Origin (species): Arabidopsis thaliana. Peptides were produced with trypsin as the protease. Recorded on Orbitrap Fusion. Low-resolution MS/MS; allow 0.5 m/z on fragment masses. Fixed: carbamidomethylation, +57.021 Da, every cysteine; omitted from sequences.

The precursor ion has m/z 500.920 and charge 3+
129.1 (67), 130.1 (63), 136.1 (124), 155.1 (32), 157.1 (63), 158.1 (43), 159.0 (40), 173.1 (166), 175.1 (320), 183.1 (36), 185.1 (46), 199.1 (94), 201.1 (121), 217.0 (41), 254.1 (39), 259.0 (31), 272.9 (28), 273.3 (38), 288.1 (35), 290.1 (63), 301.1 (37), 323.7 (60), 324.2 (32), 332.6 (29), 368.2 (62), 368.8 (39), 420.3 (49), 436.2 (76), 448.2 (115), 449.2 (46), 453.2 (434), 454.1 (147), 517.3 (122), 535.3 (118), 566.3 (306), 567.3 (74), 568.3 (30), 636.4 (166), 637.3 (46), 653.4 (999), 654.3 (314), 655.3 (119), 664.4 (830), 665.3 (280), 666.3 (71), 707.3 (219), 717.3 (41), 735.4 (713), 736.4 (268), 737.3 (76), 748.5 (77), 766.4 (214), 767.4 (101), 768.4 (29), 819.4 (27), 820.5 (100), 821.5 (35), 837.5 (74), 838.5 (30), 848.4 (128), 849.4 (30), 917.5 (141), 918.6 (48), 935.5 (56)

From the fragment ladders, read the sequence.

Precursor: m/z 500.920; charge: 3+; neutral mass: 1499.738 Da.

For the y series, read from the C-terminus and start from water plus a proton (19.018):
y1 175.1: +156.1 = R
y2 290.1: +115.0 = D
y3 453.2: +163.1 = Y
y4 566.3: +113.1 = L/I
y5 653.4: +87.1 = S
y6 766.4: +113.0 = L/I
y7 837.5: +71.1 = A
Remaining mass between the last y ion and MH+: 663.2 = unidentified residues

b ions read from the N-terminal end; the starting point is a proton (1.007):
b(n) 448.2: +447.2 = unidentified residues
b(n) 535.3: +87.1 = S
b(n) 664.4: +129.1 = E
b(n) 735.4: +71.0 = A
b(n) 848.4: +113.0 = L/I
b(n) 935.5: +87.1 = S

That gives <gap 447.2>SEALSLYDR; these steps do not settle the rest. L is written for L/I.

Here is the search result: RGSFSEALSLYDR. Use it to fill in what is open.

447.2 = RGSF (calculated 447.223)
Calculated mass 1499.737 Da; observed 1499.738 Da.

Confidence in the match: secure, 99%
Peaks accounted for: [(653.4, "y5+"), (664.4, "b6+"), (735.4, "b7+"), (453.2, "y3+"), (175.1, "y1+"), (654.3, "y5+ iso1"), (566.3, "y4+"), (665.3, "b6+ iso1"), (736.4, "b7+ iso1"), (766.4, "y6+"), (454.1, "y3+ iso1"), (917.5, "b9-H2O+"), (848.4, "b8+"), (136.1, "imm Y"), (517.3, "b5-H2O+"), (535.3, "b5+"), (448.2, "b4+"), (767.4, "y6+ iso1"), (436.2, "y3-NH3+"), (567.3, "y4+ iso1"), (837.5, "y7+"), (129.1, "a1+"), (290.1, "y2+"), (157.1, "y1-H2O+"), (368.2, "b7++"), (935.5, "b9+"), (420.3, "a4+"), (918.6, "b9-H2O+ iso1"), (449.2, "b4+ iso1"), (838.5, "y7+ iso1"), (849.4, "b8+ iso1"), (819.4, "y7-H2O+")]